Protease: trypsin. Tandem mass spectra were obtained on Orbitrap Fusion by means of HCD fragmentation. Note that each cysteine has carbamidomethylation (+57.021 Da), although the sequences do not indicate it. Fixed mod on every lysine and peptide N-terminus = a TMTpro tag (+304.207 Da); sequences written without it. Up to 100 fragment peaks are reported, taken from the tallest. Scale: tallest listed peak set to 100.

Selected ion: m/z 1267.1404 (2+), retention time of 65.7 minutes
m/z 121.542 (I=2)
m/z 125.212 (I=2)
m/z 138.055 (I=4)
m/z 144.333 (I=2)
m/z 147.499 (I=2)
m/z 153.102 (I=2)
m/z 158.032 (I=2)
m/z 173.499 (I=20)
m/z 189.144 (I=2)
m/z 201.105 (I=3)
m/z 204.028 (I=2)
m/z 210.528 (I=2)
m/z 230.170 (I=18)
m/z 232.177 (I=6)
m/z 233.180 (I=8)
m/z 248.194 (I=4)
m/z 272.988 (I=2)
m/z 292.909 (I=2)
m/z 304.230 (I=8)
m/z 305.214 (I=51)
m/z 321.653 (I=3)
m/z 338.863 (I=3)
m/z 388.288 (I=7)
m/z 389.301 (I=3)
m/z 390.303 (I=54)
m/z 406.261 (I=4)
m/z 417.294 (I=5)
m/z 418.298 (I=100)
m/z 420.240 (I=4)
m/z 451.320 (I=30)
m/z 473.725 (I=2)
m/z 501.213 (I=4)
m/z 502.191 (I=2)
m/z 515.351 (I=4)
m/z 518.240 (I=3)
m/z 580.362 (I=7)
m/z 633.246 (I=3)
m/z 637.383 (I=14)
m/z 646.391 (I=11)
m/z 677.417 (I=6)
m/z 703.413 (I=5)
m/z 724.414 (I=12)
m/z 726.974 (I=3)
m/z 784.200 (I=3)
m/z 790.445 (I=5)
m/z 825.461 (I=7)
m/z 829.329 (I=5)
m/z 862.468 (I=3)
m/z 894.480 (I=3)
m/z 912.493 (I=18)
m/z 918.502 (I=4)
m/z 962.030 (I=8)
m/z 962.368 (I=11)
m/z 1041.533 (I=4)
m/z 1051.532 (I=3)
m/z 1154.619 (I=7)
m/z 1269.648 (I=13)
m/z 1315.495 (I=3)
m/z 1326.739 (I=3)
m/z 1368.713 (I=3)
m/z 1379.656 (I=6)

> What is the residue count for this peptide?
18 residues in total.

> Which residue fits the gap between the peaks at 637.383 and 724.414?
Subtraction gives 87.031, which matches the residue mass of serine (S) (87.032).

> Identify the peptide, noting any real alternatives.
LPMGSQCSVDLESTSGEK
P(correct): 99%
Lower-ranked matches: none found

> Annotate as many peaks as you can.
418.30 b1+; 390.30 a1+; 305.21 tag ion; 451.32 y1+; 912.49 y6+; 637.38 y3+; 1269.65 y9+; 724.41 y4+; 646.39 b3+; 825.46 y5+; 1154.62 y8+; 580.36 y2+; 1379.66 b10+; 703.41 b4+; 790.45 b5+; 515.35 b2+; 1041.53 y7+; 918.50 b6+; 501.21 internal PMGSQ; 1368.71 y10+; 894.48 y6-H2O+

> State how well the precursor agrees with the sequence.
The m/z calculates to 1267.1421, so the error is -1.4 ppm.

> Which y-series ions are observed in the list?
y1, y2, y3, y4, y5, y6, y7, y8, y9 and y10.

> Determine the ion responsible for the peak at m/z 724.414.
What appears at m/z 724.414 is y4+, namely the last 4 residues (SGEK), charge 1+.